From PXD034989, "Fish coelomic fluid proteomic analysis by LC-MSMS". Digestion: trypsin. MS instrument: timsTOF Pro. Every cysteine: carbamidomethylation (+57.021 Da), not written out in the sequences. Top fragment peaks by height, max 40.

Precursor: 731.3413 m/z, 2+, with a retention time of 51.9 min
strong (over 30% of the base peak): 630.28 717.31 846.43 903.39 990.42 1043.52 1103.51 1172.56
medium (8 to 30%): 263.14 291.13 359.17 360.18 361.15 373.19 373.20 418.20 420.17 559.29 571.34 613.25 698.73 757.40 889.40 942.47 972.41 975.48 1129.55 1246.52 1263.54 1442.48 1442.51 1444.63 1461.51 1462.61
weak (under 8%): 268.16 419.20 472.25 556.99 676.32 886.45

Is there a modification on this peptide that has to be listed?
None to report.

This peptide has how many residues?
Residue count: 12.

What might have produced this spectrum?
VVCLSWSPDNER
ID confidence: almost certain, 99%
Could also be: none found

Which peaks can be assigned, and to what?
418.20: y3 | 630.28: y5 | 717.31: y6 | 903.39: y7 | 990.42: y8 | 1103.51: y9 | 1263.54: y10 | 359.17: b3 | 472.25: b4 | 559.29: b5 | 613.25: y5-17 | 972.41: y8-18 | 1246.52: y10-17 | 361.15: CLS internal | 373.19: VCL internal